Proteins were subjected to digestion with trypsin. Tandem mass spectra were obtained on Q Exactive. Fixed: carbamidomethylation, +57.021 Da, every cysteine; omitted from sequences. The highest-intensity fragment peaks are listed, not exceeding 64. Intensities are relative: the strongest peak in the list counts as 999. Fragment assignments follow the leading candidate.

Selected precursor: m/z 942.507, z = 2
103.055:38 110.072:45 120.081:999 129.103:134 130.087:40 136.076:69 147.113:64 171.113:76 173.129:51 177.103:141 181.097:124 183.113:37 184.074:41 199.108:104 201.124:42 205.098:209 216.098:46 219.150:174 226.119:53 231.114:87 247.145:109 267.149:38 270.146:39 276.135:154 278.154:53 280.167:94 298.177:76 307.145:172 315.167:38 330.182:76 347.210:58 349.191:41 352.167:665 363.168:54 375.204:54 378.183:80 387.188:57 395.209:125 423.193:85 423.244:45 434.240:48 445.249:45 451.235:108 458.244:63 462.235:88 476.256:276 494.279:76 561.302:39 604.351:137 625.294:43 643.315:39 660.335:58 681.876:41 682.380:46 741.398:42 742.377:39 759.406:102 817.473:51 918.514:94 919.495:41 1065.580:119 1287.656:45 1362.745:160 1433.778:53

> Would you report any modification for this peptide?
The answer is no.

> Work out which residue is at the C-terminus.
Lysine, written K.

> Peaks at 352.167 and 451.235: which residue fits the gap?
Gap of 99.068 observed, consistent with residue mass 99.068 for valine (V).

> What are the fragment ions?
147.113 [y(1) +K]; 278.154 [y(2) +M]; 476.256 [y(4) +PT]; 604.351 [y(5) +K]; 918.514 [y(8) +TNV]; 1065.580 [y(9) +F]; 1362.745 [y(12) +PTV]; 681.876 [y(12)++]; 1433.778 [y(13) +A]; 205.098 [b(2) +GF]; 352.167 [b(3) +F]; 451.235 [b(4) +V]; 129.103 [y(1)-H2O]; 130.087 [y(1)-NH3]; 458.244 [y(4)-H2O]; 177.103 [a(2)]; 423.244 [a(4)]; 171.113 [VA internal]; 173.129 [TV-CO internal]; 181.097 [PT-H2O internal]; 183.113 [TV-H2O internal]; 199.108 [PT internal]; 201.124 [TV internal]; 216.098 [TN internal]; 219.150 [FV-CO internal]; 247.145 [FV internal]; 270.146 [APT internal]; 280.167 [PTV-H2O internal]; 298.177 [PTV internal]; 315.167 [TNV internal]; 363.168 [FTN internal]; 445.249 [PTVF internal]; 462.235 [VFTN internal]; 660.335 [PTVFTN internal]; 120.081 [immonium F]; 682.380 [y(12)++ M+1]

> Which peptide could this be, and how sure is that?
GFFVAPTVFTNVKPTMK [0.99]

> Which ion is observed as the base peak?
m/z 120.081 is immonium F: the immonium ion of phenylalanine.

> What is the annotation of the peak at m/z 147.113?
That's y(1) at m/z 147.113, in other words the last residue (K), charge 1+.

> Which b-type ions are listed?
b2, b3 and b4.